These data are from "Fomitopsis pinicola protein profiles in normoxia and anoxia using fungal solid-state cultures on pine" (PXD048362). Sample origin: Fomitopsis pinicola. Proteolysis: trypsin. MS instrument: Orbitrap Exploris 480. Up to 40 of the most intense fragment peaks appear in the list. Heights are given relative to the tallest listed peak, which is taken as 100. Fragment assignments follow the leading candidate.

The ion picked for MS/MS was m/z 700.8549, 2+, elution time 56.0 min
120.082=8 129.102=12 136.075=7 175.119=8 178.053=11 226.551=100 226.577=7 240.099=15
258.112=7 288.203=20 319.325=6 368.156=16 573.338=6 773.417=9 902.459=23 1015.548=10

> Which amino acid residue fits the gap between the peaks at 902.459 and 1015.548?
The gap comes to 113.089. The residue that fits is leucine or isoleucine (L/I), residue mass 113.084.

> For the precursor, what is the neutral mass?
The neutral mass is 1399.695 Da, from (m/z − 1.00728) × 2.

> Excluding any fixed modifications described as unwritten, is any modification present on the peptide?
Nope.

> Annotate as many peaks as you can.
{"175.119": "y1", "288.203": "y2", "573.338": "y5", "773.417": "y7", "902.459": "y8", "1015.548": "y9", "258.112": "b2", "240.099": "b2-H2O", "368.156": "b3-H2O"}

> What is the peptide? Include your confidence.
1. EQQLEAEVADLR [99%]

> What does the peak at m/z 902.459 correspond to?
Assignment for m/z 902.459: y8, i.e. the last 8 residues (EAEVADLR), charge 1+.